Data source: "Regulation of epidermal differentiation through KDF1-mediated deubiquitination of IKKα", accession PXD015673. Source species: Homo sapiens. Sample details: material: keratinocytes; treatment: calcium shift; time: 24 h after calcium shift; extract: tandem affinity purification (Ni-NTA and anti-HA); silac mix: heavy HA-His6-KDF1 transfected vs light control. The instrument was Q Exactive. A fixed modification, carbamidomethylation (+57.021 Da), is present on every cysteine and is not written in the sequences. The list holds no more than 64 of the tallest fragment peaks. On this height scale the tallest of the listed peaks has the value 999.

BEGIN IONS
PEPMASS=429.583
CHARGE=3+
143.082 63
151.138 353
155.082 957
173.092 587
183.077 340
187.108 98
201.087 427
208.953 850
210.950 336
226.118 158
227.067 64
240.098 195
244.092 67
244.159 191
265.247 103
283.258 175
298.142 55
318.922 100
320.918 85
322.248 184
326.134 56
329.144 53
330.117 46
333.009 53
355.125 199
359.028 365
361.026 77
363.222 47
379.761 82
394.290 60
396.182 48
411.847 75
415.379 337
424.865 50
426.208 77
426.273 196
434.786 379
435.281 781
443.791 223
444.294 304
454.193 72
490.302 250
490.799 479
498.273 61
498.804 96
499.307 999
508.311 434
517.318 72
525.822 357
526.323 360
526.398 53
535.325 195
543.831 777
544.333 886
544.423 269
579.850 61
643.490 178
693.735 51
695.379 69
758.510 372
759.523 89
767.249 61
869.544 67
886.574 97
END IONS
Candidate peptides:
- EAAEQDVEK(+4)K(+4)K(+4) (near certain)
Chemical formula: C53H79[2H]12N15O21 | Calculated mass: 1285.7267 Da | Intensity explained: 55% | Cleavages seen: 9 of 10 | Protein match: Large ribosomal subunit protein eL13 (RPL13, P26373) | Taxon: Homo sapiens | Stretches of unproven order: E1-A2
Peaks accounted for:
143.082 AA internal
151.138 y1
173.092 a2
183.077 b2-H2O
201.087 b2
244.092 QD internal
265.247 y2-H2O
283.258 y2
322.248 y5²⁺
329.144 AEQ internal
379.761 y6²⁺
394.290 EK(+4)K(+4) internal
415.379 y3
434.786 y7-H2O²⁺
435.281 y7-NH3²⁺
443.791 y7²⁺
499.307 y8-H2O²⁺
508.311 y8²⁺
543.831 y9²⁺
544.333 y9²⁺+i
544.423 y4
643.490 y5
758.510 y6
759.523 y6+i
869.544 y7-NH3
886.574 y7